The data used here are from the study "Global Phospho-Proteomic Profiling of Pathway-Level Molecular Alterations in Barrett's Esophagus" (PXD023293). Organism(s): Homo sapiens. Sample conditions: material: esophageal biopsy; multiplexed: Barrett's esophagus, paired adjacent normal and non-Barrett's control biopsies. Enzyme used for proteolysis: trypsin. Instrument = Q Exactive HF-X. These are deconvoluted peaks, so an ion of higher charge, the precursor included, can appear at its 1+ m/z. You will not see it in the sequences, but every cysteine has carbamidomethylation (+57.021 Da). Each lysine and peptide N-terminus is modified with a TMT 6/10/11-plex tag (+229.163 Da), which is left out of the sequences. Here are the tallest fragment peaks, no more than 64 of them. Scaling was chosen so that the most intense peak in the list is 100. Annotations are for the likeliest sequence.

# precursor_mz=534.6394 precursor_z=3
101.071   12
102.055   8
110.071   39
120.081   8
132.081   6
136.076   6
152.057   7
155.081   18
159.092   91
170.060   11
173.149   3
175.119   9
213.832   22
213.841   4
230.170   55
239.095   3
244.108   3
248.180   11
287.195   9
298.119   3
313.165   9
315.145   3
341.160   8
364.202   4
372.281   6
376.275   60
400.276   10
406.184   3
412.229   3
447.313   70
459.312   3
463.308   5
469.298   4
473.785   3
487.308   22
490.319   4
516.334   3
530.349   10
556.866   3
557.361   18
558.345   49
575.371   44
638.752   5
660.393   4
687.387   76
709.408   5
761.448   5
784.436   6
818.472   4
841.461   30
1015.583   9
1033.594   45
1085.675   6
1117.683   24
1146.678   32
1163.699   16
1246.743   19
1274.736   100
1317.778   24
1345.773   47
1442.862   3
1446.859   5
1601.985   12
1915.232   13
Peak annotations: Imm-Q = 101.071 | Imm-E = 102.055 | int PG = 155.081 | Imm-W = 159.092 | tag ion = 230.170 | int GW = 244.108 | int WQ = 315.145 | int PGW = 341.160 | a2+ = 372.281 | y1+ = 376.275 | b2+ = 400.276 | y2+ = 447.313 | a3+ = 459.312 | b3-H2O+ = 469.298 | b3+ = 487.308 | a4+ = 530.349 | y3-H2O+ = 557.361 | b4+ = 558.345 | y3+ = 575.371 | b5+ = 687.387 | y4+ = 761.448 | b6+ = 784.436 | y5+ = 818.472 | b7+ = 841.461
Sequence: GLSAEPGWQAK - secure, 99%
Mods: only the fixed ones | Calculated monoisotopic mass: 1600.8979 Da | Precursor error: -0.9 ppm | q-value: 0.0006 | Source protein: Chromogranin-A (CHGA, P10645)